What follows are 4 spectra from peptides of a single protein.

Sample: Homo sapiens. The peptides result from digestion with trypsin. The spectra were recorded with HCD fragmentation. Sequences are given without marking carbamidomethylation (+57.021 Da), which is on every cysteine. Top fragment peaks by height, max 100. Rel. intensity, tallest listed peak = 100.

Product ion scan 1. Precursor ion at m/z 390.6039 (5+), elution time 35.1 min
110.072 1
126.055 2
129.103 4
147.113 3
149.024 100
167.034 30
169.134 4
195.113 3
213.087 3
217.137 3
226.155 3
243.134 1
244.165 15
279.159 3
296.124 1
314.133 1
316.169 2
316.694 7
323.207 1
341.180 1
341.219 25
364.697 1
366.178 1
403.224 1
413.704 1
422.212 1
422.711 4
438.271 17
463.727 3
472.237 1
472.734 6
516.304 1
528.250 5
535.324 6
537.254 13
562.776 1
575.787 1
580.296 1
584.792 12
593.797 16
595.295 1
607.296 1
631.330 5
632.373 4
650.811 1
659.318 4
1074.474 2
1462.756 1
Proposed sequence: KHHLDPDTELMPPPPPK
ID confidence: near certain
Interpreted peaks:
| m/z | ion |
|---|---|
| 110.072 | imm. H |
| 129.103 | y1-18 |
| 147.113 | y1 |
| 195.113 | int. PP |
| 213.087 | int. DP |
| 226.155 | y2-18 |
| 243.134 | int. EL |
| 244.165 | y2 |
| 296.124 | int. PDT-18 |
| 314.133 | int. PDT |
| 316.169 | b5(2+) |
| 316.694 | y6(2+) |
| 323.207 | y3-18 |
| 341.219 | y3 |
| 364.697 | b6(2+) |
| 366.178 | int. HLD |
| 403.224 | b3 |
| 422.212 | b7(2+) |
| 438.271 | y4 |
| 463.727 | b8-18(2+) |
| 472.237 | b12(3+) |
| 472.734 | b8(2+) |
| 516.304 | b4 |
| 528.250 | b9-18(2+) |
| 535.324 | y5 |
| 537.254 | b9(2+) |
| 584.792 | b10-18(2+) |
| 593.797 | b10(2+) |
| 631.330 | b5 |
| 632.373 | y6 |
| 650.811 | b11-17(2+) |
| 659.318 | b11(2+) |

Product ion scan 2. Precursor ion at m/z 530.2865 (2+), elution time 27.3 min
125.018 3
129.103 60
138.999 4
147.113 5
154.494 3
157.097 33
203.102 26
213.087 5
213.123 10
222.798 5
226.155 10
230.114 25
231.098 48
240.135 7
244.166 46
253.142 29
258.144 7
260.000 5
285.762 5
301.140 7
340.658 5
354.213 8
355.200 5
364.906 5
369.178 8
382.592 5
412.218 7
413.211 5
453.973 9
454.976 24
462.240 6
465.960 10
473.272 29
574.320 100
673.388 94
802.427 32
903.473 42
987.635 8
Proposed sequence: GVTQ(deam)VTTQPK
ID confidence: near certain
Interpreted peaks:
| m/z | ion |
|---|---|
| 129.103 | a2 |
| 147.113 | y1 |
| 157.097 | b2 |
| 203.102 | int. TT |
| 213.087 | int. TQ(deam)-18 |
| 226.155 | y2-18 |
| 230.114 | int. TQ |
| 231.098 | int. TQ(deam) |
| 240.135 | b3-18 |
| 244.166 | y2 |
| 258.144 | b3 |
| 354.213 | y3-18 |
| 355.200 | y3-17 |
| 369.178 | b4-18 |
| 473.272 | y4 |
| 574.320 | y5 |
| 673.388 | y6 |
| 802.427 | y7 |
| 903.473 | y8 |

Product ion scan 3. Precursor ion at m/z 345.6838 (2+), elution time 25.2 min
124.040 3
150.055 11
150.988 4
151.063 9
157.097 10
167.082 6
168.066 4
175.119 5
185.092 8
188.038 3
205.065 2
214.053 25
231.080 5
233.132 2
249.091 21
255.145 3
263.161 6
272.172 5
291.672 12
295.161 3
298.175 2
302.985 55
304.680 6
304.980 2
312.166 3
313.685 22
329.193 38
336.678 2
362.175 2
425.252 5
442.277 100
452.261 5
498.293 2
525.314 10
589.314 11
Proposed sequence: TM(ox)LGPR
ID confidence: near certain
Interpreted peaks:
| m/z | ion |
|---|---|
| 175.119 | y1 |
| 185.092 | b2-64 |
| 231.080 | b2-18 |
| 249.091 | b2 |
| 255.145 | y2-17 |
| 263.161 | y5-64(2+) |
| 272.172 | y2 |
| 295.161 | y5(2+) |
| 298.175 | b3-64 |
| 312.166 | y3-17 |
| 313.685 | p-64(2+) |
| 329.193 | y3 |
| 336.678 | p-18(2+) |
| 362.175 | b3 |
| 425.252 | y4-17 |
| 442.277 | y4 |
| 525.314 | y5-64 |
| 589.314 | y5 |

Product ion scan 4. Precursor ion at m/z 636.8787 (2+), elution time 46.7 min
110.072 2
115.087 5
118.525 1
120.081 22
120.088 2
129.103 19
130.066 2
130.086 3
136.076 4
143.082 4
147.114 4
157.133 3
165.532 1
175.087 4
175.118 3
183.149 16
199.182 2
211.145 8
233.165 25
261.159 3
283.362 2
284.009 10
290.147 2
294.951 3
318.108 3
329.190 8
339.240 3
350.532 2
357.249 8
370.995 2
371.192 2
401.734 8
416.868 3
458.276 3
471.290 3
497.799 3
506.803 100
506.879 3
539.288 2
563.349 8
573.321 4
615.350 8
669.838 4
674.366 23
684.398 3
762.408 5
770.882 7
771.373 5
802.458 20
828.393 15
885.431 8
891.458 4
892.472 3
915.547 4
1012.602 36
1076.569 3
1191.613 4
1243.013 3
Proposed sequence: FLPLKTMLGPR
ID confidence: near certain
Interpreted peaks:
| m/z | ion |
|---|---|
| 120.081 | imm. F |
| 175.118 | y1 |
| 183.149 | int. LP-28 |
| 211.145 | int. LP |
| 233.165 | a2 |
| 261.159 | b2 |
| 329.190 | y3 |
| 339.240 | int. PLK |
| 401.734 | y7(2+) |
| 458.276 | y8(2+) |
| 471.290 | b4 |
| 497.799 | y9-18(2+) |
| 506.803 | y9(2+) |
| 563.349 | y10(2+) |
| 573.321 | y5 |
| 674.366 | y6 |
| 802.458 | y7 |
| 915.547 | y8 |
| 1012.602 | y9 |

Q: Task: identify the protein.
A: mRNA-capping enzyme (RNGTT, O60942).

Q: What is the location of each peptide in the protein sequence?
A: FLPLKTMLGPR (24-34), TMLGPR (29-34), GVTQVTTQPK (240-249), KHHLDPDTELMPPPPPK (575-591).

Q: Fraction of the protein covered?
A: A total of 38 of 597 residues (6%).